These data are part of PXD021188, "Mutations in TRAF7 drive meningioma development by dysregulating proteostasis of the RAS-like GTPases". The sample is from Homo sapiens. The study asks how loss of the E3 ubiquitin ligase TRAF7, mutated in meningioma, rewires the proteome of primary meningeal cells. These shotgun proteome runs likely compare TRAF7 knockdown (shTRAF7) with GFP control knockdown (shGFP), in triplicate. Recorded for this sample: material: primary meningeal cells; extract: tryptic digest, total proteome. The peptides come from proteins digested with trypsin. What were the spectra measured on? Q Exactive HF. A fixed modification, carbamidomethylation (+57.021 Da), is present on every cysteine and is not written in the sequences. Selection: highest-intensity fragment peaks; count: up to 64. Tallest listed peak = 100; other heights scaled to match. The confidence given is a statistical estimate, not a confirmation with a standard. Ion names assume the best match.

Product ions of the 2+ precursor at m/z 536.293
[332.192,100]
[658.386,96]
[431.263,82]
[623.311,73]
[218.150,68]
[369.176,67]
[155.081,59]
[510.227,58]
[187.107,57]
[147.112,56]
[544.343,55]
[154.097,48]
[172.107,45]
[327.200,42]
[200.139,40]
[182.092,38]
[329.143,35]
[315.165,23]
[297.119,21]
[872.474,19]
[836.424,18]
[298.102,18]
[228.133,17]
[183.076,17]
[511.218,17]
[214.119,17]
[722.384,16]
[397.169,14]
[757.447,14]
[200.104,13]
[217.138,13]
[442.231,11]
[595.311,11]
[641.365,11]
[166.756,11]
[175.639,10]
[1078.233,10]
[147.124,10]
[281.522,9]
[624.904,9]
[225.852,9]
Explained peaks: y1 = 147.11, a2 = 172.11, b2-18 = 182.09, b2-17 = 183.08, b2 = 200.10, y2-18 = 200.14, VN internal = 214.12, y2 = 218.15, NL internal = 228.13, b3-18 = 297.12, b3-17 = 298.10, y3-17 = 315.17, VNL internal = 327.20, DVN internal = 329.14, y3 = 332.19, b4-17 = 397.17, y4 = 431.26, DVNL internal = 442.23, b5-18 = 510.23, b5-17 = 511.22, y5 = 544.34, b6-18 = 623.31, y6-17 = 641.37, y6 = 658.39, b7-18 = 722.38, y7 = 757.45, b8-18 = 836.42, y8 = 872.47
Putative IDs:
1. QADVNLVNAK (99%)
PTMs: none
Formula: C45H78N14O16
Intensity explained: 76%
Backbone bonds with an ion: 8 of 9
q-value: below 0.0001
Protein match: D-3-phosphoglycerate dehydrogenase (PHGDH, O43175)
Residues the ladder does not order: Q1-A2